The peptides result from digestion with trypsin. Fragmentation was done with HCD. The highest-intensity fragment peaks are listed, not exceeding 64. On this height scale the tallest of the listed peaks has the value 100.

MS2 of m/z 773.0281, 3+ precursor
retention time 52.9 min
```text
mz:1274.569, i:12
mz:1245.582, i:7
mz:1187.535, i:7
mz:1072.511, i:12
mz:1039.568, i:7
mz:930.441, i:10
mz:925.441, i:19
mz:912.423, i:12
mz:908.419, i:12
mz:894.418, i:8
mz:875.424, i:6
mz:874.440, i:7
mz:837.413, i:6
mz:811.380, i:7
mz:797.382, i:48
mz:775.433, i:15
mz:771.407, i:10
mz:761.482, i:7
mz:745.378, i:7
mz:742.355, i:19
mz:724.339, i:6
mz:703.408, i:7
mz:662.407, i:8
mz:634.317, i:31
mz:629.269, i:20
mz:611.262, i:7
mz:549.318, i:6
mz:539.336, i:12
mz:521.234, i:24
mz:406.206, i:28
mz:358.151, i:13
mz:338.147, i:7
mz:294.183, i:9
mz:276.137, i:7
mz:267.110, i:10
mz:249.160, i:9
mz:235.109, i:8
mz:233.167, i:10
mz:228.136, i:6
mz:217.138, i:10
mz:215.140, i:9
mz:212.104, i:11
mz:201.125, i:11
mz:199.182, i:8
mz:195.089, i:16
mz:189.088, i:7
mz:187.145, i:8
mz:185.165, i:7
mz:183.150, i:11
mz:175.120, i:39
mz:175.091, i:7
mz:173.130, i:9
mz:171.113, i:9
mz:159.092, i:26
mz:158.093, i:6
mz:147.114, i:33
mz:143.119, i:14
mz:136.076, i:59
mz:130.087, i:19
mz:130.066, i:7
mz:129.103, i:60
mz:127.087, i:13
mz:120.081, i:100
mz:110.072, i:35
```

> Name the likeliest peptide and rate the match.
EHAYQISTLSDFQYIDSSGR - very strong, 99%

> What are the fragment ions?
120.08 F immonium, 136.08 Y immonium, 797.38 y7+, 175.12 y1+, 110.07 H immonium, 634.32 y6+, 406.21 y4+, 521.23 y5+, 629.27 b5+, 925.44 y8+, 742.36 b6+, 1274.57 y11+, 908.42 y8-NH3+, 1072.51 y9+, 912.42 b8-H2O+, 201.13 int. IS, 930.44 b8+, 267.11 b2+, 173.13 int. IS-CO, 215.14 int. TL, 187.15 int. TL-CO, 235.11 int. AY, 611.26 b5-H2O+, 338.15 b3+, 1245.58 b11+, 276.14 int. FQ, 811.38 b7-H2O+, 189.09 int. ST, 1187.54 y10+, 724.34 b6-H2O+, 158.09 y1-NH3+

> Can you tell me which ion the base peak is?
The ion F immonium accounts for m/z 120.081: the immonium ion of phenylalanine.

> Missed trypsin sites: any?
Count: 0.